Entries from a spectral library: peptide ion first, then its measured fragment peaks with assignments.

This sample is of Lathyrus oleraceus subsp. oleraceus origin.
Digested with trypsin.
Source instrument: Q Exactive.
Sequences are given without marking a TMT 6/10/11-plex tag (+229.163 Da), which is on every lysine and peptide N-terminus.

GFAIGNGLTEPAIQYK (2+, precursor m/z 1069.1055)
117.013[19]
123.032[16]
123.045[16]
123.114[15]
138.055[43]
141.102[25] int PA-CO
155.406[18]
168.066[28]
169.097[58] int PA
171.113[20] int IG
171.858[19]
172.332[22]
173.150[29]
175.119[50]
186.153[30]
187.107[23]
188.160[60]
201.966[22]
204.087[36]
204.128[25]
208.807[25]
230.159[60]
230.170[627] intact tag
242.013[27]
253.245[999]
255.258[957]
257.263[840]
259.197[76] a1
259.265[635]
272.172[31]
282.181[80] int PAI
284.728[33]
287.191[249] b1
294.205[29]
312.235[34]
355.947[30]
376.276[286] y1
400.968[32]
406.265[327] a2
434.259[482] b2
471.228[37]
477.303[175] a3
488.258[63]
492.902[37]
505.297[803] b3
523.036[40]
539.341[297] y2
590.385[123] a4
618.381[215] b4
639.924[46]
667.398[203] y3
675.402[81] b5
789.446[127] b6
843.813[49]
846.468[88] b7
863.436[78]
870.835[48]
914.518[60]
931.558[131] a8
942.529[59] b8-NH3
948.572[248] y6
959.550[143] b8
1060.606[94] b9
1189.650[79] b10
Chance of being right: 0.99